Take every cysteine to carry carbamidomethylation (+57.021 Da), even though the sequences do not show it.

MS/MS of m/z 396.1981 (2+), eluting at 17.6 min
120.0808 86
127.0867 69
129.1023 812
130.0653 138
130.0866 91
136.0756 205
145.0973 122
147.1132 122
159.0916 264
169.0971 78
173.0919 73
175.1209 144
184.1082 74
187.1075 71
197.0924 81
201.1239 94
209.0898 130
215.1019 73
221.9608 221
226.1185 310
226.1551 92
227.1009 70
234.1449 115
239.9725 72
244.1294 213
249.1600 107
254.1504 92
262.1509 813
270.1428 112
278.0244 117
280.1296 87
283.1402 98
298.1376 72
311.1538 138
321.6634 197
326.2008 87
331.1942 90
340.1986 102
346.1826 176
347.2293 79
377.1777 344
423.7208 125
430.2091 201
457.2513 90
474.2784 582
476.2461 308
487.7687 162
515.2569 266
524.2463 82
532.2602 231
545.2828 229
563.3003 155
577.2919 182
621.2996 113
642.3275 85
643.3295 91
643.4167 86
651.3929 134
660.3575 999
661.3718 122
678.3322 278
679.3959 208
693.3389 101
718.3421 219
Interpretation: (ac)-ATTVDSR (very strong, 99%)
Chemical formula: C31H54N10O14
Explained intensity: 20%
Backbone bonds with an ion: 6 of 6
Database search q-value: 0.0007
Taxon: Mus musculus
Fragment ions:
175.12 y1+
187.11 a2+
197.09 b2-H2O+
215.10 b2+
262.15 y2+
298.14 b3-H2O+
377.18 y3+
476.25 y4+
577.29 y5+
678.33 y6+

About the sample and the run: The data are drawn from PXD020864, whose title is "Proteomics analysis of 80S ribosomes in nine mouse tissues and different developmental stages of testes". Organism(s): Mus musculus. Sample details: material: kidney; time: adult; extract: 80S ribosome (monosome) proteins. The enzyme used for digestion was trypsin. MS2 spectra: HCD, acquired on Orbitrap Fusion Lumos.